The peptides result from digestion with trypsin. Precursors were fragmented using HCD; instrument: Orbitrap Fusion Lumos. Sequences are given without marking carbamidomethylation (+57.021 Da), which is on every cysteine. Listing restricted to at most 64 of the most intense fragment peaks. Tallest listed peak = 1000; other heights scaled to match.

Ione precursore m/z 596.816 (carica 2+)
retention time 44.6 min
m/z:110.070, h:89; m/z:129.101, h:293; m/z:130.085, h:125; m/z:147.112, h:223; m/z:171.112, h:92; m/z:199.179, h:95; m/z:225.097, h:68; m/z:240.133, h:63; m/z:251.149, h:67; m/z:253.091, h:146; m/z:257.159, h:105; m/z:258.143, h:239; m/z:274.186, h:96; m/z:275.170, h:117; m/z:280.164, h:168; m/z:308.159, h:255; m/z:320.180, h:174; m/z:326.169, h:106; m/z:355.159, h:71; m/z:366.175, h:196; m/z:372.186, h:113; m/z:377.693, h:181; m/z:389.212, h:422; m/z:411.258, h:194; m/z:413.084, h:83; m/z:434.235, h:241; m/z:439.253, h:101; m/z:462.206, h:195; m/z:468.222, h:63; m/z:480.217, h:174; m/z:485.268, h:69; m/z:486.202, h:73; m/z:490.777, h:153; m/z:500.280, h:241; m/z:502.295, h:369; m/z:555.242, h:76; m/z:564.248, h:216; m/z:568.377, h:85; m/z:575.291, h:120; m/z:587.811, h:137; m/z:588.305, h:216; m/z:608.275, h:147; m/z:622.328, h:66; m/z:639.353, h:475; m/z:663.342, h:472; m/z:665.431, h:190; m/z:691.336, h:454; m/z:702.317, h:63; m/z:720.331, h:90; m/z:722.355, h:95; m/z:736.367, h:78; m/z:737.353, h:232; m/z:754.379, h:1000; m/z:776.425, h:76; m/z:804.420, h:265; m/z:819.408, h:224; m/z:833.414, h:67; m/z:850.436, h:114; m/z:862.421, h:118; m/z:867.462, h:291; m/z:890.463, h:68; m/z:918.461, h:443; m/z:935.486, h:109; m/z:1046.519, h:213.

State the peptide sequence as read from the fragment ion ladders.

Precursor at m/z 596.816 and 2+, hence neutral mass 1191.617 Da.

Starting from water plus a proton (19.018), the y series reads from the C-terminus:
y1 147.112: +128.094 = K
y2 275.170: +128.058 = Q
y3 389.212: +114.042 = N
y4 502.295: +113.083 = L/I
y5 639.353: +137.058 = H
y6 754.379: +115.026 = D
y7 867.462: +113.083 = L/I
Last y ion to whole peptide (MH+): 325.16 = a gap, left open

b ions: N-terminus first, starting mass one proton (1.007):
b? 326.169: +325.162 = a gap, left open
b? 439.253: +113.084 = L/I
b? 691.336: +252.083 = a gap consistent with D + H
b? 804.420: +113.084 = L/I
b? 918.461: +114.041 = N
b? 1046.519: +128.058 = Q
The gap from the last b ion to the whole peptide (MH+, less water) is 128.10, which corresponds to K

These steps get as far as [325.162]LDHLNQK, leaving the gaps open. I and L are not distinguished.

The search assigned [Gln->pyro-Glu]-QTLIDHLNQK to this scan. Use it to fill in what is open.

[Gln->pyro-Glu]-QTL accounts for the 325.162 gap (calc. 325.164).
Total: 1191.625 Da calculated, 1191.617 Da from the precursor.

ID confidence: 99%
Peak assignments: y1 = 147.11 | y2 = 275.17 | y3 = 389.21 | y4 = 502.30 | y5 = 639.35 | y5++ = 320.18 | y6 = 754.38 | y6++ = 377.69 | y7 = 867.46 | y7++ = 434.24 | y8++ = 490.78 | b3 = 326.17 | b4 = 439.25 | b6 = 691.34 | b7 = 804.42 | b8 = 918.46 | b9 = 1046.52 | y1-H2O = 129.10 | y1-NH3 = 130.09 | y2-H2O = 257.16 | y2-NH3 = 258.14 | y3-NH3 = 372.19 | y4-NH3 = 485.27 | y5-NH3 = 622.33 | y6-H2O = 736.37 | y6-NH3 = 737.35 | y7-NH3 = 850.44 | b3-H2O = 308.16 | a4 = 411.26 | a6 = 663.34 | a7 = 776.43 | a8 = 890.46 | p-H2O++ = 587.81 | p-NH3++ = 588.31 | internal-DH-CO = 225.10 | internal-HL = 251.15 | internal-DH = 253.09 | internal-IDH = 366.18 | internal-DHLN = 480.22 | immonium H = 110.07